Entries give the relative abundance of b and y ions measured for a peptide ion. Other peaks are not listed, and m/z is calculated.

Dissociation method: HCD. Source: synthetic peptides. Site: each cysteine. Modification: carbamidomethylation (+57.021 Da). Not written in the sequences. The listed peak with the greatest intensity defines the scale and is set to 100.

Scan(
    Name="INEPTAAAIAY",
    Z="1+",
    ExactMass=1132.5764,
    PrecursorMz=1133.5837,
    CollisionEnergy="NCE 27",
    peaks={
    357.177: (9, "b3+"),
    626.314: (23, "b6+"),
    697.352: (47, "b7+"),
    768.389: (100, "b8+"),
    777.414: (21, "y8+"),
    881.473: (63, "b9+"),
    952.510: (27, "b10+")
}
)

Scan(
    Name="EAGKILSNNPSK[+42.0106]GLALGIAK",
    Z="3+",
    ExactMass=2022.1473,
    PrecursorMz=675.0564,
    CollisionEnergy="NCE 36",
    peaks={
    147.113: (34, "y1+"),
    218.150: (49, "y2+"),
    331.234: (6, "y3+"),
    386.203: (6, "b4+"),
    388.255: (46, "y4+"),
    499.287: (26, "b5+"),
    501.340: (40, "y5+"),
    548.840: (51, "y11++"),
    572.377: (38, "y6+"),
    612.372: (14, "b6+"),
    685.461: (17, "y7+"),
    742.482: (100, "y8+"),
    813.446: (6, "b8+"),
    912.588: (51, "y9+"),
    927.489: (24, "b9+"),
    999.620: (33, "y10+"),
    1096.672: (33, "y11+")
}
)

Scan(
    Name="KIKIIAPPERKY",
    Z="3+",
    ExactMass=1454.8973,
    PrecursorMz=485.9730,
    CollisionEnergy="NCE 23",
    peaks={
    182.081: (5, "y1+"),
    233.642: (2, "y3++"),
    242.186: (3, "b2+"),
    298.728: (2, "b5++"),
    334.247: (7, "b6++"),
    346.690: (2, "y5++"),
    370.281: (1, "b3+"),
    382.773: (23, "b7++"),
    395.216: (100, "y6++"),
    430.735: (10, "y7++"),
    466.277: (1, "y3+"),
    483.365: (2, "b4+"),
    487.277: (3, "y8++"),
    543.819: (5, "y9++"),
    595.320: (3, "y4+"),
    596.449: (5, "b5+"),
    607.866: (19, "y10++"),
    637.919: (3, "b11++"),
    664.408: (20, "y11++"),
    667.487: (39, "b6+"),
    692.373: (51, "y5+"),
    789.425: (33, "y6+"),
    860.462: (5, "y7+"),
    973.547: (1, "y8+")
}
)

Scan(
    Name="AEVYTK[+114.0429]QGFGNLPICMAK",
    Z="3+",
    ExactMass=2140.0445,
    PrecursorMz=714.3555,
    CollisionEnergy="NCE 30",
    peaks={
    147.113: (10, "y1+"),
    201.087: (74, "b2+"),
    218.150: (6, "y2+"),
    300.155: (23, "b3+"),
    349.190: (7, "y3+"),
    360.183: (15, "y6++"),
    463.219: (4, "b4+"),
    509.221: (20, "y4+"),
    564.266: (3, "b5+"),
    622.305: (7, "y5+"),
    719.358: (100, "y6+"),
    789.400: (11, "y13++"),
    832.442: (11, "y7+"),
    839.924: (13, "y14++"),
    921.456: (12, "y15++"),
    934.463: (2, "b7+"),
    946.485: (7, "y8+"),
    970.990: (5, "y16++"),
    1003.506: (26, "y9+"),
    1150.575: (5, "y10+"),
    1207.596: (18, "y11+"),
    1335.655: (9, "y12+")
}
)

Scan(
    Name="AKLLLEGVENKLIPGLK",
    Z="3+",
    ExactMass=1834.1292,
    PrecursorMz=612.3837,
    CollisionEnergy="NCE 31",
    peaks={
    147.113: (13, "y1+"),
    200.139: (36, "b2+"),
    260.197: (4, "y2+"),
    313.223: (6, "b3+"),
    317.218: (3, "y3+"),
    414.271: (100, "y4+"),
    426.307: (8, "b4+"),
    441.792: (10, "y8++"),
    506.314: (9, "y9++"),
    527.355: (26, "y5+"),
    534.308: (3, "b10++"),
    539.392: (7, "b5+"),
    555.848: (7, "y10++"),
    584.358: (6, "y11++"),
    598.356: (10, "b11++"),
    640.439: (25, "y6+"),
    648.880: (6, "y12++"),
    654.898: (7, "b12++"),
    668.434: (6, "b6+"),
    705.422: (20, "y13++"),
    711.440: (7, "b13++"),
    725.456: (8, "b7+"),
    761.964: (20, "y14++"),
    818.506: (19, "y15++"),
    824.524: (11, "b8+"),
    882.577: (13, "y8+"),
    953.567: (11, "b9+"),
    1011.620: (13, "y9+"),
    1067.609: (5, "b10+"),
    1167.710: (11, "y11+"),
    1296.752: (3, "y12+")
}
)

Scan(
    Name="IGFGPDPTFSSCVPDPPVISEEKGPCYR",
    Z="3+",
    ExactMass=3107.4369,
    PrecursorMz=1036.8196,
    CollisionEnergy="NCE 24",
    peaks={
    175.119: (4, "y1+"),
    318.181: (2, "b3+"),
    375.203: (4, "b4+"),
    563.253: (4, "y9++"),
    587.282: (16, "b6+"),
    595.266: (4, "y4+"),
    619.795: (4, "y10++"),
    652.287: (12, "y5+"),
    717.856: (4, "y12++"),
    766.382: (100, "y13++"),
    785.383: (4, "b8+"),
    823.896: (4, "y14++"),
    872.422: (18, "y15++"),
    909.425: (4, "y7+"),
    932.451: (8, "b9+"),
    1019.483: (6, "b10+"),
    1089.004: (10, "y19++"),
    1125.499: (6, "y9+"),
    1238.583: (4, "y10+"),
    1261.588: (12, "y22++"),
    1337.652: (10, "y11+"),
    1365.614: (6, "b13+"),
    1367.628: (4, "y24++"),
    1531.757: (12, "y13+"),
    1577.694: (14, "b15+")
}
)

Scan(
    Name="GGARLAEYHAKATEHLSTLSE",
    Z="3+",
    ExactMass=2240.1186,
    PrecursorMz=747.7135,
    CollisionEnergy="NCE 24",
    peaks={
    148.060: (24, "y1+"),
    235.092: (85, "y2+"),
    348.177: (27, "y3+"),
    449.224: (12, "y4+"),
    478.241: (64, "b9++"),
    513.759: (61, "b10++"),
    536.256: (33, "y5+"),
    577.807: (55, "b11++"),
    608.314: (3, "y11++"),
    613.325: (33, "b12++"),
    643.833: (12, "y12++"),
    649.340: (18, "y6+"),
    655.352: (73, "b7+"),
    712.362: (9, "y13++"),
    728.371: (36, "b14++"),
    786.399: (12, "y7+"),
    793.894: (52, "y14++"),
    796.900: (67, "b15++"),
    818.416: (15, "b8+"),
    853.442: (100, "b16++"),
    896.958: (52, "b17++"),
    947.482: (33, "b18++"),
    955.474: (12, "b9+"),
    1004.024: (55, "b19++"),
    1016.490: (9, "y9+"),
    1026.512: (6, "b10+"),
    1047.540: (12, "b20++"),
    1087.527: (21, "y10+"),
    1215.622: (15, "y11+"),
    1286.659: (9, "y12+")
}
)